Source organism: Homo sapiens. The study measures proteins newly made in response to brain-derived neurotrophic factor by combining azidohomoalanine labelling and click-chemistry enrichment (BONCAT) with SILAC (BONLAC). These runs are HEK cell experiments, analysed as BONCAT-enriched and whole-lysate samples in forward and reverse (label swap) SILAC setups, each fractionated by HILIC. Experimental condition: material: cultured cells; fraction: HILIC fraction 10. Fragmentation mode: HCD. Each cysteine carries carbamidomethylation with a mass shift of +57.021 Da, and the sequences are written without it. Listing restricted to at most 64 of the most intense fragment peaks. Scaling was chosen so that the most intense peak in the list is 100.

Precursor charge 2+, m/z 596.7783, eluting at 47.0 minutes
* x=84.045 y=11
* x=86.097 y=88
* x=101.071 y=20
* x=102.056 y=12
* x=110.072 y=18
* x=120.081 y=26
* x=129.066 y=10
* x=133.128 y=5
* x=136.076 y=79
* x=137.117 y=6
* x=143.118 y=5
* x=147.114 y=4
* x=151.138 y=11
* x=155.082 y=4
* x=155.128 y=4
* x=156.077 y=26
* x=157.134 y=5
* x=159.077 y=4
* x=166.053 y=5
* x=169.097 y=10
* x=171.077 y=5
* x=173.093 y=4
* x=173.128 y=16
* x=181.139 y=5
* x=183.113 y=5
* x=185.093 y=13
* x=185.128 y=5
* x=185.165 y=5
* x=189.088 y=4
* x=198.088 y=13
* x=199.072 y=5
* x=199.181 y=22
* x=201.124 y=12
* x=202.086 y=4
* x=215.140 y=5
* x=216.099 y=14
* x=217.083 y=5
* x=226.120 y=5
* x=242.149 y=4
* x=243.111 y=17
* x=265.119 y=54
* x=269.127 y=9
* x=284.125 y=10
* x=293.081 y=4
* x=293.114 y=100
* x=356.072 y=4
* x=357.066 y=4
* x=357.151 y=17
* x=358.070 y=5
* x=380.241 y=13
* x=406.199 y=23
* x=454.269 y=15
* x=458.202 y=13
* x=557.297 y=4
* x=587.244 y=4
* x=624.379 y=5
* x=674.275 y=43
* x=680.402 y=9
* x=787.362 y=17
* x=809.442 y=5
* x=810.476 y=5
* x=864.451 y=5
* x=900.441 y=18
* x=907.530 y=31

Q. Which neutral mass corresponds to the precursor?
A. 1191.542 Da = 2 × (m/z − 1.00728).

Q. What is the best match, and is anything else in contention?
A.
- YELISETGGSH | 99%

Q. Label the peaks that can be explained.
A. b2 293.11 | immonium L/I 86.10 | immonium Y 136.08 | a2 265.12 | y7 674.28 | y1 156.08 | b3 406.20 | immonium H 110.07 | y9 900.44 | y8 787.36 | y4 357.15 | y2 243.11 | internal-IS-CO 173.13 | internal-TGG 216.10 | y5 458.20 | internal-TGG-H2O 198.09 | immonium E 102.06 | internal-IS 201.12 | immonium E-H2O 84.05 | internal-SE 217.08 | internal-IS-H2O 183.11 | internal-SE-H2O 199.07 | y6 587.24 | internal-SE-CO 189.09 | internal-TG 159.08

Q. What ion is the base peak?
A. The signal at m/z 293.114 is annotated b2: the first 2 residues (YE), charge 1+.

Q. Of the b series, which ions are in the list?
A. b2 and b3.